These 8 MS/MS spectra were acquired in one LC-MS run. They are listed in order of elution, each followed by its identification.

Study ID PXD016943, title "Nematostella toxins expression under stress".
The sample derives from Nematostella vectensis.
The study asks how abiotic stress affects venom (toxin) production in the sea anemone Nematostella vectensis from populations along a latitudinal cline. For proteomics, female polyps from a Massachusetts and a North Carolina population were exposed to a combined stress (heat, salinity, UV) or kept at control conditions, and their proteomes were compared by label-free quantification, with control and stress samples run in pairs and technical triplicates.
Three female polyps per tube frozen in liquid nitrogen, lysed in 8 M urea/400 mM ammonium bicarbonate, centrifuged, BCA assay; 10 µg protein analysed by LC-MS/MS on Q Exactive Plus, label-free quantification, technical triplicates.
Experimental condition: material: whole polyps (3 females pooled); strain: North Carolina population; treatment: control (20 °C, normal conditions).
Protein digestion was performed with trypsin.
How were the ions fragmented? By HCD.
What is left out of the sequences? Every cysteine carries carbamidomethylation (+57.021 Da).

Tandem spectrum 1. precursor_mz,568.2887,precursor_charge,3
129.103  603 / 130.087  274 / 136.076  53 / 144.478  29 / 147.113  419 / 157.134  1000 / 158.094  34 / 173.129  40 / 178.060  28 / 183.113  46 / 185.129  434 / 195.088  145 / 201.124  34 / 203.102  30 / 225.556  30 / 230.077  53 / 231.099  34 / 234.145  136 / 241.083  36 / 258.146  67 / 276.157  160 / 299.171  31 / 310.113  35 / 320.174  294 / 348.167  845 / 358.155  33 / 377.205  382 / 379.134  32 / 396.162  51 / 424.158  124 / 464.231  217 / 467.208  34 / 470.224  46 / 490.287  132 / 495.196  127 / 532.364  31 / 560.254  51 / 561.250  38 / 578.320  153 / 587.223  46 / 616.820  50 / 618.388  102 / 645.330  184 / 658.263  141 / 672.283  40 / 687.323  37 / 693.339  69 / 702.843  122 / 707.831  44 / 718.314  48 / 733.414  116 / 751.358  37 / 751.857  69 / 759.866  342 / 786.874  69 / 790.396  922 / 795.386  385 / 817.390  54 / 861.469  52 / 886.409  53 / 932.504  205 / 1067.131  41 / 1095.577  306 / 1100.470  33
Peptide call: LANDGHYAQDKITEK
Estimated probability: 0.99
Share of listed intensity explained: 60%; Backbone bonds with an ion: 14 of 14; Measured neutral mass: 1701.844 Da; Residues whose order the peaks leave open: none
Fragment ions:
147.11 y1
276.16 y2
377.21 y3
490.29 y4
618.39 y5
733.41 y6
861.47 y7
932.50 y8
1095.58 y9
616.82 y10++
645.33 y11++
702.84 y12++
759.87 y13++
795.39 y14++
185.13 b2
299.17 b3
129.10 y1-H2O
130.09 y1-NH3
258.15 y2-H2O
751.36 y13-NH3++
786.87 y14-NH3++
157.13 a2
195.09 internal GH
203.10 internal TE-CO
230.08 internal ND
231.10 internal TE
358.16 internal GHY
424.16 internal NDGH
136.08 Y immonium

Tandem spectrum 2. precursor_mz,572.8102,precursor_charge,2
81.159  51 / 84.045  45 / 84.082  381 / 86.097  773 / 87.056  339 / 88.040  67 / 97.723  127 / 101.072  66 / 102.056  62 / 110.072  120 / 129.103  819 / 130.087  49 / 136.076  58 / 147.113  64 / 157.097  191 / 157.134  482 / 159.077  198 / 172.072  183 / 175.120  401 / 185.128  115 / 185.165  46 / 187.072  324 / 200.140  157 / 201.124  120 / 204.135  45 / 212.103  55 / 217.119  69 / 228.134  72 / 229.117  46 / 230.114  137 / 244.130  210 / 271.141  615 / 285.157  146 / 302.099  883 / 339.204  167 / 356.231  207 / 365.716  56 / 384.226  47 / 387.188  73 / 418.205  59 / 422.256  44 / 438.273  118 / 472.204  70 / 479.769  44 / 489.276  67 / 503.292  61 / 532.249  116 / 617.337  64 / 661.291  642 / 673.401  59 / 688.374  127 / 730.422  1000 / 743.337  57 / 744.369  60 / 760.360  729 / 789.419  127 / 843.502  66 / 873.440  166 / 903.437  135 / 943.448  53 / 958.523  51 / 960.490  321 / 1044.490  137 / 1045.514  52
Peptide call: DADIGVAEAKR
Estimated probability: 0.90
Share of listed intensity explained: 37%; Backbone bonds with an ion: 6 of 10; Measured neutral mass: 1143.606 Da; Residues whose order the peaks leave open: D1-A2, V6-A7, E8-K10
Fragment ions:
175.12 y1
503.29 y4
673.40 y6
730.42 y7
365.72 y7++
843.50 y8
422.26 y8++
958.52 y9
479.77 y9++
187.07 b2
302.10 b3
472.20 b5
88.04 a1
159.08 a2
228.13 internal GVA
84.05 E-H2O immonium
84.08 K-NH3 immonium
86.10 L/I immonium
102.06 E immonium
Looks chimeric with: VGNLVENNER (2+, m/z 572.30): b2 157.10, b3 271.14, b4 384.23, y3 418.21, y4 532.25, y5 661.29, y6 760.36, y7 873.44

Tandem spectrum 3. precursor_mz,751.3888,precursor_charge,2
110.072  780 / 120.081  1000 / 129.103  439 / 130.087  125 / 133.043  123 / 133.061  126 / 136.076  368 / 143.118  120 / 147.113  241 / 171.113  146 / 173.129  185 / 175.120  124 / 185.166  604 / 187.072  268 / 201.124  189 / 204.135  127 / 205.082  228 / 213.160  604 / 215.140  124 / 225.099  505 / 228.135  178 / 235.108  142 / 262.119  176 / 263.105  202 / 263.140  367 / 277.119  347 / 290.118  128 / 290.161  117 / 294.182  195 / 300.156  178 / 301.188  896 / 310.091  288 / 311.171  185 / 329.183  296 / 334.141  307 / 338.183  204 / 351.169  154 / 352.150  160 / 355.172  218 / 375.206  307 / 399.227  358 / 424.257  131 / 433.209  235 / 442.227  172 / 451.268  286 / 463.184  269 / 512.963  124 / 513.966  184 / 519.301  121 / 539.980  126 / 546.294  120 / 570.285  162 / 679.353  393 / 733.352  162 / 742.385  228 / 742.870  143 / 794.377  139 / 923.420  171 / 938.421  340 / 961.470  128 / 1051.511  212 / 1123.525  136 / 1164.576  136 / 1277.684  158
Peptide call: HSLLIGDDATNFAK
Estimated probability: 0.90
Share of listed intensity explained: 32%; Backbone bonds with an ion: 5 of 13; Measured neutral mass: 1500.763 Da; Residues whose order the peaks leave open: H1-S2, G6-A13
Fragment ions:
147.11 y1
938.42 y9
1051.51 y10
1277.68 y12
225.10 b2
338.18 b3
451.27 b4
129.10 y1-H2O
130.09 y1-NH3
201.12 y2-NH3
742.39 p-H2O++
742.87 p-NH3++
399.23 internal LIGD
110.07 H immonium
120.08 F immonium

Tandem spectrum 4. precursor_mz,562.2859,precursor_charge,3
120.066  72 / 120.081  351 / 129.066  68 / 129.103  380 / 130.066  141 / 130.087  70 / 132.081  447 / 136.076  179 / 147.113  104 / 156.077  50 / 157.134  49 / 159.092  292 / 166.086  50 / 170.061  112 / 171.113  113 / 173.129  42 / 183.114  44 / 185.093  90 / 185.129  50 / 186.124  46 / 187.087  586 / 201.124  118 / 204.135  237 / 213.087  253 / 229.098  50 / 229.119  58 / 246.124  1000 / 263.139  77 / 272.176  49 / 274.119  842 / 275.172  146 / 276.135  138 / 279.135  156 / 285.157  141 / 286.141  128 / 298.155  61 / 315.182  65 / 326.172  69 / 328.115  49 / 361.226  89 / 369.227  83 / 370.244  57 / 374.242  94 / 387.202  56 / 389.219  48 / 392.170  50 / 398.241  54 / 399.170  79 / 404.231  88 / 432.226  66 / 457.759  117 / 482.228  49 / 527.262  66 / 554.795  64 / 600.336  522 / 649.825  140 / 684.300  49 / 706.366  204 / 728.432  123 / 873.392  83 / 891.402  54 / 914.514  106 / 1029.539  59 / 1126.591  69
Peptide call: SWLGDPDWKPEVAGK
Estimated probability: 0.99
Share of listed intensity explained: 62%; Backbone bonds with an ion: 11 of 14; Measured neutral mass: 1683.836 Da; Residues whose order the peaks leave open: S1-W2, G4-D5, P10-E11
Fragment ions:
147.11 y1
204.14 y2
275.17 y3
374.24 y4
600.34 y6
728.43 y7
914.51 y8
457.76 y8++
1029.54 y9
1126.59 y10
649.83 y12++
706.37 y13++
274.12 b2
387.20 b3
129.10 y1-H2O
130.09 y1-NH3
186.12 y2-H2O
554.80 y10-H2O++
246.12 a2
129.07 internal AG
171.11 internal LG
185.09 internal DP-CO
201.12 internal EV-CO
213.09 internal DP
229.12 internal EV
286.14 internal LGD
315.18 internal WK
326.17 internal PEV
328.12 internal DPD
399.17 internal PDW
527.26 internal PDWK
159.09 W immonium

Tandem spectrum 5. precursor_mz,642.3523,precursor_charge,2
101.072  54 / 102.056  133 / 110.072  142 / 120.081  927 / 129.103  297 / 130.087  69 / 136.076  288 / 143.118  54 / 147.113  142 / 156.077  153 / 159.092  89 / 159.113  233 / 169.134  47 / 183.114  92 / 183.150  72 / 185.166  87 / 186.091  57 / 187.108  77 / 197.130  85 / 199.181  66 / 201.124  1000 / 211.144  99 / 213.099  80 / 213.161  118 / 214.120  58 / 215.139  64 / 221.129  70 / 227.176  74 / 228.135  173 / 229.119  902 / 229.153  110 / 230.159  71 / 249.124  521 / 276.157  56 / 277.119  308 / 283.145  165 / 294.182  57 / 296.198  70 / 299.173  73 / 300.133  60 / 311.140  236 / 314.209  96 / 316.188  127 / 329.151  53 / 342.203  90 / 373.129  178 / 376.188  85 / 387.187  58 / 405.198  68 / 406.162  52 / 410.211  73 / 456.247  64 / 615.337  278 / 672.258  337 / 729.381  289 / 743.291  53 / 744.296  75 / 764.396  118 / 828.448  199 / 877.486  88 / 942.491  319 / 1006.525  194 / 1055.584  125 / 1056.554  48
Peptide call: DLLNVNPIEEK
Estimated probability: 0.99
Share of listed intensity explained: 39%; Backbone bonds with an ion: 8 of 10; Measured neutral mass: 1282.690 Da; Residues whose order the peaks leave open: D1-L2, P7-I8
Fragment ions:
147.11 y1
276.16 y2
405.20 y3
615.34 y5
729.38 y6
828.45 y7
942.49 y8
1055.58 y9
229.12 b2
342.20 b3
456.25 b4
129.10 y1-H2O
130.09 y1-NH3
387.19 y3-H2O
201.12 a2
314.21 a3
102.06 E immonium

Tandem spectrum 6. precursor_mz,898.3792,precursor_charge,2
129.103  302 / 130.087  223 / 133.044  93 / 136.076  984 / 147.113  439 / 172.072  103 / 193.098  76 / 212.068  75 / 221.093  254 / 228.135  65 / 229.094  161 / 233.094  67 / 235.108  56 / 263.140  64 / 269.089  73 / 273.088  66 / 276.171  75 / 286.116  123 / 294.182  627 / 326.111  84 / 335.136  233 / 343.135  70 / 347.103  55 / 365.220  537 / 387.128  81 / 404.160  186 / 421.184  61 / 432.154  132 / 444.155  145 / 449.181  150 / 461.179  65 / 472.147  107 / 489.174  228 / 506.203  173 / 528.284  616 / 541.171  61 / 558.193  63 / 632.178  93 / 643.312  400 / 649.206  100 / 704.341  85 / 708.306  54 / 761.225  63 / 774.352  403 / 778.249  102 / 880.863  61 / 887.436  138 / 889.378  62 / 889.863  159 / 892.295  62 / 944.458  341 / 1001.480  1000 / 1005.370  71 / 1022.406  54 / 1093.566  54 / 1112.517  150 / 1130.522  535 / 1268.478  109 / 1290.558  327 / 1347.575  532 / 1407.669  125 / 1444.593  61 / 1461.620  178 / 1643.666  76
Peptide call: YGNNGCEGGLMDYAFK
Estimated probability: 0.99
Share of listed intensity explained: 86%; Backbone bonds with an ion: 14 of 15; Measured neutral mass: 1794.744 Da; Residues whose order the peaks leave open: Y1-G2
Fragment ions:
147.11 y1
294.18 y2
365.22 y3
528.28 y4
643.31 y5
774.35 y6
887.44 y7
944.46 y8
1001.48 y9
1130.52 y10
1290.56 y11
1347.58 y12
1461.62 y13
221.09 b2
335.14 b3
449.18 b4
506.20 b5
1022.41 b10
1268.48 b12
129.10 y1-H2O
130.09 y1-NH3
276.17 y2-H2O
1112.52 y10-H2O
1444.59 y13-NH3
432.15 b4-NH3
489.17 b5-NH3
649.21 b6-NH3
778.25 b7-NH3
892.30 b9-NH3
1005.37 b10-NH3
193.10 a2
421.18 a4
889.38 p-H2O++
889.86 p-NH3++
172.07 internal GN
228.14 internal GGL
229.09 internal NN
235.11 internal YA
286.12 internal GNN
343.14 internal GNNG
347.10 internal GCE
133.04 C(cam) immonium
136.08 Y immonium

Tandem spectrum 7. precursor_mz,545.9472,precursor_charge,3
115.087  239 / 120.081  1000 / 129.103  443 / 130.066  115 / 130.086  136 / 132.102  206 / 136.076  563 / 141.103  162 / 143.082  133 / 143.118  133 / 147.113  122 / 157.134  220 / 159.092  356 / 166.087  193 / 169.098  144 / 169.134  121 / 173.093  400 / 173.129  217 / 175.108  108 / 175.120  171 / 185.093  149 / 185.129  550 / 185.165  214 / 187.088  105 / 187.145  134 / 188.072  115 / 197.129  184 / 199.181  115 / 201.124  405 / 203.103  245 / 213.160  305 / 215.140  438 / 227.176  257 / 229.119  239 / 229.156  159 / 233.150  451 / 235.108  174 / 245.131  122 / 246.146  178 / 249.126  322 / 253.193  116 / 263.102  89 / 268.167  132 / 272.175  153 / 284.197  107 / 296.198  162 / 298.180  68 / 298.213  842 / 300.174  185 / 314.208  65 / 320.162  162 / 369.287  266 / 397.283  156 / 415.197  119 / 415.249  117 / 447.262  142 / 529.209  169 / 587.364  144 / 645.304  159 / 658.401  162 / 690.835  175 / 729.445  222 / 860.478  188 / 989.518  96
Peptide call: AAIDFEEMAAGLNKR
Estimated probability: 0.99
Share of listed intensity explained: 18%; Backbone bonds with an ion: 8 of 14; Measured neutral mass: 1634.820 Da; Residues whose order the peaks leave open: D4-E6, G11-K14
Fragment ions:
175.12 y1
587.36 y5
658.40 y6
729.45 y7
860.48 y8
989.52 y9
690.84 y12++
143.08 b2
115.09 a2
120.08 F immonium

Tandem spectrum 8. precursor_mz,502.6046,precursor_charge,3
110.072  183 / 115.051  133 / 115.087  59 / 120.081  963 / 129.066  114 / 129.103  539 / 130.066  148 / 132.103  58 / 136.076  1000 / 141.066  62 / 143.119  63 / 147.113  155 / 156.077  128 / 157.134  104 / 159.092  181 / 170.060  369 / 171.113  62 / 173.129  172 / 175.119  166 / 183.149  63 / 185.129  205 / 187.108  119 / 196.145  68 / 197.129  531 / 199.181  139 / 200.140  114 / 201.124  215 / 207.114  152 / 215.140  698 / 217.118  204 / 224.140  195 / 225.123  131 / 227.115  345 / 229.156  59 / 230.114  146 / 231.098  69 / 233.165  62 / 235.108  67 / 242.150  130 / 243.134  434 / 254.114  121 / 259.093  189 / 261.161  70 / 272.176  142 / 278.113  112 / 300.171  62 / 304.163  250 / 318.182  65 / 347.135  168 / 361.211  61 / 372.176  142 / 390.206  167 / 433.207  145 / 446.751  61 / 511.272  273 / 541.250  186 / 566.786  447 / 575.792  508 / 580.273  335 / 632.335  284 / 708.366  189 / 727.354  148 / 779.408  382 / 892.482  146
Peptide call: ELIEEIAKFEER
Estimated probability: 0.99
Share of listed intensity explained: 48%; Backbone bonds with an ion: 10 of 11; Measured neutral mass: 1504.792 Da; Residues whose order the peaks leave open: E1-L2
Fragment ions:
175.12 y1
304.16 y2
433.21 y3
580.27 y4
708.37 y5
779.41 y6
390.21 y6++
892.48 y7
446.75 y7++
511.27 y8++
575.79 y9++
632.34 y10++
243.13 b2
566.79 y9-H2O++
225.12 b2-H2O
215.14 a2
157.13 internal IA-CO
185.13 internal IA
200.14 internal AK
231.10 internal EE-CO
259.09 internal EE
372.18 internal IEE
120.08 F immonium